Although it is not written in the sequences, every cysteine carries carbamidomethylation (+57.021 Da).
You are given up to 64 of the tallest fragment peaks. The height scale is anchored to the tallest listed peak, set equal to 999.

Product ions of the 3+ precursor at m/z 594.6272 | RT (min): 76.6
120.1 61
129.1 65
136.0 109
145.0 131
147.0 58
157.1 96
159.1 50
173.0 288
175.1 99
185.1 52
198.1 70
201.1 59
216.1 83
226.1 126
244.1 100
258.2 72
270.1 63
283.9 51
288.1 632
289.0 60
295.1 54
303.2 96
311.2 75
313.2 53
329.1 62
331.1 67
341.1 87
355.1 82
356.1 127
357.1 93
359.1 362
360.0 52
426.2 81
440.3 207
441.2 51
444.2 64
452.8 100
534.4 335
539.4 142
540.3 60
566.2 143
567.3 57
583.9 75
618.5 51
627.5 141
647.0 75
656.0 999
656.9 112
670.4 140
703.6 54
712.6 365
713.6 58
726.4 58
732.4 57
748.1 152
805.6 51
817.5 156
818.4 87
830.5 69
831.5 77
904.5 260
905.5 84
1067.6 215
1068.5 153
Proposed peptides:
1) DGDAIGSVYAFM(+15.99)VHKR (confidence 0.99)
PTMs: oxidation on M12 | Elemental formula: C78H120N22O24S | Explained intensity: 66% | Bonds covered: 12 of 15 | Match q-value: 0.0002 | Measured neutral mass: 1780.860 Da | Order taken from the database: D1-G2, A10-M12
Peak annotations:
m/z 175.1: y(1)
m/z 303.2: y(2)
m/z 440.3: y(3)
m/z 539.4: y(4)
m/z 904.5: y(7)
m/z 452.8: y(7)(2+)
m/z 1067.6: y(8)
m/z 534.4: y(8)(2+)
m/z 583.9: y(9)(2+)
m/z 627.5: y(10)(2+)
m/z 656.0: y(11)(2+)
m/z 712.6: y(12)(2+)
m/z 748.1: y(13)(2+)
m/z 805.6: y(14)(2+)
m/z 173.0: b(2)
m/z 288.1: b(3)
m/z 359.1: b(4)
m/z 157.1: y(1)-18
m/z 341.1: b(4)-18
m/z 145.0: a(2)
m/z 331.1: a(4)
m/z 120.1: imm(F)
m/z 136.0: imm(Y)
m/z 360.0: b(4) isotope
m/z 441.2: y(3) isotope
m/z 540.3: y(4) isotope
m/z 905.5: y(7) isotope
m/z 1068.5: y(8) isotope

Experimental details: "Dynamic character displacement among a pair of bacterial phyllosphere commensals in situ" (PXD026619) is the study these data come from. Organisms in this study: Rhizobium sp. Leaf68 and Sphingomonas sp. Leaf257. The digesting enzyme was trypsin. Note that the data were acquired on Orbitrap Fusion with HCD fragmentation. The fragment scans are low resolution (about ±0.5 m/z).